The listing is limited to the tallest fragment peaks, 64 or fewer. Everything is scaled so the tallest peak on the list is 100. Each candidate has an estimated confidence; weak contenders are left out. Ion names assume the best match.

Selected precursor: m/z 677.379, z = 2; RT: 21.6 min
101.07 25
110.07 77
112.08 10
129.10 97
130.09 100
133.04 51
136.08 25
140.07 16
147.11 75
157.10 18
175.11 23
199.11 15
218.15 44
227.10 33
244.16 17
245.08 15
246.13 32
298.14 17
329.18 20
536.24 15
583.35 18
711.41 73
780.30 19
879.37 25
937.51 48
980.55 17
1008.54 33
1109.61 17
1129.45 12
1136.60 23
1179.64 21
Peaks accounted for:
130.09  y1-NH3
129.10  y1-H2O
147.11  y1
711.41  b6
937.51  b8
218.15  y2
227.10  int(PE)
1008.54  b9
101.07  immonium Q
1136.60  b10
329.18  y3-NH3
583.35  b5
298.14  int(PEA)
980.55  a9
199.11  int(PE-CO)
Best match: (ac)-ATLRVQPEAQAK
Conf.: near certain, 99%
Monoisotopic mass: 1352.7412 Da | Intensity explained: 62% | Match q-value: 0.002 | Protein match: Proteasome activator complex subunit 1 (PSME1, A0A9L0SQJ4) | Protein positions: 132-143 | Neutral mass: 1352.743 Da | Residues the ladder does not order: A1-V5, P7-E8

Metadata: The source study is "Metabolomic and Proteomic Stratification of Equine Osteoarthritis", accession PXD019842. Sample organism: Equus caballus. Conditions of this sample: material: synovial fluid; extract: ProteoMiner depleted. Proteins were subjected to digestion with trypsin. Instrument for these spectra: Q Exactive.